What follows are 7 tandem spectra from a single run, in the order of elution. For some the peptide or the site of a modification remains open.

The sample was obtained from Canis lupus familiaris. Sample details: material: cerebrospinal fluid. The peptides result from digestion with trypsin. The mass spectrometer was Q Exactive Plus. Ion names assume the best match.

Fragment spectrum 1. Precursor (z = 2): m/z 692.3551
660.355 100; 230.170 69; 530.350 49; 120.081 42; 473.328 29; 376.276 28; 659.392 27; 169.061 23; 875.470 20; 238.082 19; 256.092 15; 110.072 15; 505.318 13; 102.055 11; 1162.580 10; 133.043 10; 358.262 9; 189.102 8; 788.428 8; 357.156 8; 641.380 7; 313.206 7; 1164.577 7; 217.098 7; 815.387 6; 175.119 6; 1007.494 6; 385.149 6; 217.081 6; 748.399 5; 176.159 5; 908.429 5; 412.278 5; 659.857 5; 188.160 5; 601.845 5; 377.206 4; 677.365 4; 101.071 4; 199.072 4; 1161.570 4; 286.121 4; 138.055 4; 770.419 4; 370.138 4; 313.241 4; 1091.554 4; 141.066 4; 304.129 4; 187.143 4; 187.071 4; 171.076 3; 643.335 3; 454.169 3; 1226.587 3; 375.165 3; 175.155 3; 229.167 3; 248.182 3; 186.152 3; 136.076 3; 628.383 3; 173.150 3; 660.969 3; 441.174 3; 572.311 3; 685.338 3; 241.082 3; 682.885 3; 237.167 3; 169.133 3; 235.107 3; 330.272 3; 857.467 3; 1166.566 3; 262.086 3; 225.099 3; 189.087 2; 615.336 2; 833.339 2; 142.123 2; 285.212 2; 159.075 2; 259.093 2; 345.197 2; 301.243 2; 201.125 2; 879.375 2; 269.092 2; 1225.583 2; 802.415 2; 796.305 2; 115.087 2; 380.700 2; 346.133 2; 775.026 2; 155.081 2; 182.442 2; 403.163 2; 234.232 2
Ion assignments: [(376.276, "y(1)"), (505.318, "y(2)"), (677.365, "y(4)"), (748.399, "y(5)"), (908.429, "y(6)"), (1007.494, "y(7)"), (377.206, "b(1)"), (879.375, "b(6)"), (358.262, "y(1)-H2O"), (815.387, "b(6)-CH4SO"), (660.355, "parent-CH4SO²⁺"), (102.055, "E immonium"), (133.043, "C(cam) immonium"), (230.170, "intact tag")]
Candidate: (+229.16)-M(+15.99)VC(+57.02)AGDEK(+229.16) (confidence 85%)

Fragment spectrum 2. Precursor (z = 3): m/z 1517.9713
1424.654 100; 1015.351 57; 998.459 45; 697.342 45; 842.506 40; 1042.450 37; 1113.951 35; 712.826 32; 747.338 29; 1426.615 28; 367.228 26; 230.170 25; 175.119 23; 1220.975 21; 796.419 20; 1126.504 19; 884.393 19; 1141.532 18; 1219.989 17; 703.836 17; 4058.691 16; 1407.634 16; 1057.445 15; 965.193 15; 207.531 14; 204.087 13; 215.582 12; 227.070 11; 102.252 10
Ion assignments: [(175.119, "y(1)"), (747.338, "y(6)"), (884.393, "y(7)"), (1042.450, "y(9)"), (1141.532, "y(10)"), (1424.654, "y(13)"), (712.826, "y(13)²⁺"), (1113.951, "y(21)²⁺"), (1219.989, "y(23)²⁺"), (367.228, "b(1)"), (697.342, "b(4)"), (796.419, "b(5)"), (998.459, "b(7)"), (1426.615, "b(11)"), (1057.445, "b(17)²⁺"), (1407.634, "y(13)-NH3"), (703.836, "y(13)-H2O²⁺"), (230.170, "intact tag")]
Candidate: (+229.16)-HSQDVSDQGNEEQDSN(+0.98)IPN(+0.98)GEGEGEEDPGEVGTHSNNQER (confidence 35%); or (+229.16)-HSQDVSDQGN(+0.98)EEQDSNIPN(+0.98)GEGEGEEDPGEVGTHSNNQER (confidence 25%); or (+229.16)-HSQDVSDQGNEEQ(+0.98)DSNIPN(+0.98)GEGEGEEDPGEVGTHSNNQER (confidence 15%); or (+229.16)-HSQDVSDQGNEEQDSNIPN(+0.98)GEGEGEEDPGEVGTHSNNQER at M+1 (confidence 5%)

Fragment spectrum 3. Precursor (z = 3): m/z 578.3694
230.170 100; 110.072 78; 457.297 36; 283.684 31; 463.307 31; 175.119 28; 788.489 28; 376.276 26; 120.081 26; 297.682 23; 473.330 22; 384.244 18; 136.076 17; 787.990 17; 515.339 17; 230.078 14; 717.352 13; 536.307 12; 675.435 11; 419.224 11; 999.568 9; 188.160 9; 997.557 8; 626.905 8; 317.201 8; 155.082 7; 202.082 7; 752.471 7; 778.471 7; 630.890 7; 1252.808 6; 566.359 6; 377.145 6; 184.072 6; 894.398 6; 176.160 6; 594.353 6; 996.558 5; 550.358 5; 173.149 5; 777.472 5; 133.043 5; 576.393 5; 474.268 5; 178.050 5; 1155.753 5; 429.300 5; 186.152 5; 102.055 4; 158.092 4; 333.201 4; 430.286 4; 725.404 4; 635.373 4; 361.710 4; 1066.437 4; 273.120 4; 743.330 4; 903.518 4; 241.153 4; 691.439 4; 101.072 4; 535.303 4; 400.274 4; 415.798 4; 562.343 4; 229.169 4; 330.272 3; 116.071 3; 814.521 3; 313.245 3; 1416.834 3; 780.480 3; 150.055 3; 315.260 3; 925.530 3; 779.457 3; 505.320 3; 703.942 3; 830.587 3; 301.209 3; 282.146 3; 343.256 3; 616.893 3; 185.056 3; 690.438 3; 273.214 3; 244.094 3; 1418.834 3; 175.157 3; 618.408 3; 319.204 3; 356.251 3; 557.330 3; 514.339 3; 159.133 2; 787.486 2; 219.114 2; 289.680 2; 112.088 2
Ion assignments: [(376.276, "y(1)"), (473.330, "y(2)"), (830.587, "y(3)"), (415.798, "y(3)²⁺"), (1155.753, "y(6)"), (1252.808, "y(7)"), (626.905, "y(7)²⁺"), (675.435, "y(8)²⁺"), (703.942, "y(9)²⁺"), (384.244, "b(2)"), (903.518, "b(7)"), (630.890, "b(8)²⁺"), (356.251, "a(2)"), (102.055, "E immonium"), (230.170, "intact tag")]
Candidate: (+229.16)-PGPPPVEK(+229.16)PK(+229.16) (confidence 90%)

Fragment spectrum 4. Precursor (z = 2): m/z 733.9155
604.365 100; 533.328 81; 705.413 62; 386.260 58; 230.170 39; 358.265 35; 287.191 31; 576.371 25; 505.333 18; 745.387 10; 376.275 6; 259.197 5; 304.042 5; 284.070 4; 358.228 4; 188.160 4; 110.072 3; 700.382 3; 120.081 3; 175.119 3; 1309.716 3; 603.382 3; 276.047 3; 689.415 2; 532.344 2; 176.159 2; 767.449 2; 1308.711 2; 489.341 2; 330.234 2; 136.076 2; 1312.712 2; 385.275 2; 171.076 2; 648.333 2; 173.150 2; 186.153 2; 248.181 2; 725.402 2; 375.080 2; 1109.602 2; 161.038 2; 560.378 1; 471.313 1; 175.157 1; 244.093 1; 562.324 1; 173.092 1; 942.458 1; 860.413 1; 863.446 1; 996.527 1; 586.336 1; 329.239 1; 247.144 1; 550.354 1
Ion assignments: [(376.275, "y(1)"), (767.449, "y(4)"), (996.527, "y(6)"), (1109.602, "y(7)"), (358.228, "b(1)"), (471.313, "b(2)"), (586.336, "b(3)"), (700.382, "b(4)"), (863.446, "b(5)"), (358.265, "y(1)-H2O"), (330.234, "a(1)"), (725.402, "parent-NH3²⁺"), (136.076, "Y immonium"), (230.170, "intact tag")]
Candidate: (+229.16)-QIN(+0.98)NYVEK(+229.16) (confidence 60%)

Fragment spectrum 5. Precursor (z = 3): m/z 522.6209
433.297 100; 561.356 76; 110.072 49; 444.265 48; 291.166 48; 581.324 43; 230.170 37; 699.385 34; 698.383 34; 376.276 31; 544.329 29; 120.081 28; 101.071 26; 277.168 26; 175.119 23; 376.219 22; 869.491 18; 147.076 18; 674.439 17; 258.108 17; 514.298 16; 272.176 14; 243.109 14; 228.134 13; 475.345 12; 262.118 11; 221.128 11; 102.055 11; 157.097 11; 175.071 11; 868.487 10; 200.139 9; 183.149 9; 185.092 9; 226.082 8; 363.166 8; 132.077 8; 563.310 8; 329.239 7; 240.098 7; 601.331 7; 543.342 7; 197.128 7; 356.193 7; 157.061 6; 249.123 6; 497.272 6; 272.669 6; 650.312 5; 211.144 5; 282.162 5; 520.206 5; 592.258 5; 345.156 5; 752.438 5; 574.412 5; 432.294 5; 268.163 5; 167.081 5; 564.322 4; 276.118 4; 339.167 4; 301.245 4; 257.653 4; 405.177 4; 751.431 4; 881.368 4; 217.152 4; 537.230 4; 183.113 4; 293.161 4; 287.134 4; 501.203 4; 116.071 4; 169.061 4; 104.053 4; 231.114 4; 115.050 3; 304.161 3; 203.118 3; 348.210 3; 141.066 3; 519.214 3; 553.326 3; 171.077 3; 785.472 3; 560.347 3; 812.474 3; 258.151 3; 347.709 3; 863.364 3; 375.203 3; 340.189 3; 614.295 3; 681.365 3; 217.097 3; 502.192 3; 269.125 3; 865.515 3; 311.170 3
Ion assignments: [(376.276, "y(1)"), (433.297, "y(2)"), (217.152, "y(2)²⁺"), (561.356, "y(3)"), (674.439, "y(4)"), (175.071, "b(2)"), (276.118, "b(3)"), (537.230, "b(5)"), (650.312, "b(6)"), (543.342, "y(3)-H2O"), (544.329, "y(3)-NH3"), (272.669, "y(3)-NH3²⁺"), (785.472, "y(5)-NH3"), (157.061, "b(2)-H2O"), (258.108, "b(3)-H2O"), (405.177, "b(4)-H2O"), (519.214, "b(5)-H2O"), (520.206, "b(5)-NH3"), (147.076, "a(2)"), (345.156, "int TFN-H2O"), (356.193, "int LNQ"), (363.166, "int TFN"), (375.203, "int FNL"), (101.071, "Q immonium"), (120.081, "F immonium"), (230.170, "intact tag")]
Candidate: SSTFNLNQLQGK(+229.16) (confidence 99%)

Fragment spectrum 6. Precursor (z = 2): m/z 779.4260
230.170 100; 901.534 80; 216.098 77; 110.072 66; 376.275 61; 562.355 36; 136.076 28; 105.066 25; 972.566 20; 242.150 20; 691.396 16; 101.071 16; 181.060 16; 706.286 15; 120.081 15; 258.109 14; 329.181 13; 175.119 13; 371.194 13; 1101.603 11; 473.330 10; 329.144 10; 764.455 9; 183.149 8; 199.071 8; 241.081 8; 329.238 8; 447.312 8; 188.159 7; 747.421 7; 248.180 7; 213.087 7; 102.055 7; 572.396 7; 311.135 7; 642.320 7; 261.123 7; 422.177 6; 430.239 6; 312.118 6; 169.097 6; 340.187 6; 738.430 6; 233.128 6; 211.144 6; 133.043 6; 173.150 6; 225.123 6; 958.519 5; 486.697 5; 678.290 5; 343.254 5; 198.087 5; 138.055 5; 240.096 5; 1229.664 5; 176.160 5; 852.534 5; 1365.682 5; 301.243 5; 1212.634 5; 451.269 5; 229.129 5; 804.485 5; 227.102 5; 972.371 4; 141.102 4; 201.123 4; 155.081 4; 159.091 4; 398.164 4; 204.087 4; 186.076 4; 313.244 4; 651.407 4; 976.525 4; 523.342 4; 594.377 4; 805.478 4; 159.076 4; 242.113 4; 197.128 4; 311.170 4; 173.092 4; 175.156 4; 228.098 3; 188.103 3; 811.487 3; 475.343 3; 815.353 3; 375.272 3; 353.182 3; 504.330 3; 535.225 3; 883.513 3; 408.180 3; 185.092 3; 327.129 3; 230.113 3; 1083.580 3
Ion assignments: [(376.275, "y(1)"), (562.355, "y(2)"), (691.396, "y(3)"), (804.485, "y(4)"), (901.534, "y(5)"), (451.269, "y(5)²⁺"), (972.566, "y(6)"), (1101.603, "y(7)"), (1229.664, "y(8)"), (216.098, "b(2)"), (329.181, "b(3)"), (1212.634, "y(8)-NH3"), (198.087, "b(2)-H2O"), (199.071, "b(2)-NH3"), (311.170, "b(3)-H2O"), (188.103, "a(2)"), (311.135, "int QEA-H2O"), (329.144, "int QEA"), (340.187, "int PLE"), (353.182, "int LQE-H2O"), (371.194, "int LQE"), (101.071, "Q immonium"), (102.055, "E immonium"), (159.091, "W immonium"), (230.170, "intact tag")]
Candidate: SQLQEAPLEWK(+229.16) (confidence 99%)

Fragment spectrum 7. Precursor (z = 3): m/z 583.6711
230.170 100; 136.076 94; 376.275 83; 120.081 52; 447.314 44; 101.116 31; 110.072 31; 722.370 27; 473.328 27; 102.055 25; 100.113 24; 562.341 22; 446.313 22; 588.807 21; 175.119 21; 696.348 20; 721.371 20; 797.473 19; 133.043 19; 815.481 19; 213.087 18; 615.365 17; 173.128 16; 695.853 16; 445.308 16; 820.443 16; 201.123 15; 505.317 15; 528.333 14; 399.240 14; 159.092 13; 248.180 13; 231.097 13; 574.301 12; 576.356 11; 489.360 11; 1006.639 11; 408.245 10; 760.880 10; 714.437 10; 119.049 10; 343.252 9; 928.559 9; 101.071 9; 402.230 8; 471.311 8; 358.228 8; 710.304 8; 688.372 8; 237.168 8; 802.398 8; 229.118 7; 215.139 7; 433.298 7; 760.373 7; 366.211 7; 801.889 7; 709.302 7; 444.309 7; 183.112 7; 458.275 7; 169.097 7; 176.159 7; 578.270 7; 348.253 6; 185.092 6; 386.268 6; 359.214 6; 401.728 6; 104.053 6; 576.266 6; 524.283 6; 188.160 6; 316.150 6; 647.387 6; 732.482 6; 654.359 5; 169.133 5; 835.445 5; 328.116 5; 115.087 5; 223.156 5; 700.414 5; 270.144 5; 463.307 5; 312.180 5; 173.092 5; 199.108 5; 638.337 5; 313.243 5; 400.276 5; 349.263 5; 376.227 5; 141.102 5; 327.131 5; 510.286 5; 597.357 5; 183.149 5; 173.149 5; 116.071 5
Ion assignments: [(376.275, "y(1)"), (447.314, "y(2)"), (562.341, "y(3)"), (722.370, "y(4)"), (343.252, "b(1)"), (400.276, "b(2)"), (528.333, "b(3)"), (615.365, "b(4)"), (714.437, "b(5)"), (815.481, "b(6)"), (928.559, "b(7)"), (597.357, "b(4)-H2O"), (797.473, "b(6)-H2O"), (101.071, "Q immonium"), (133.043, "C(cam) immonium"), (230.170, "intact tag")]
Candidate: (+229.16)-LGQSVTLVC(+57.02)DAK(+229.16) (confidence 99%)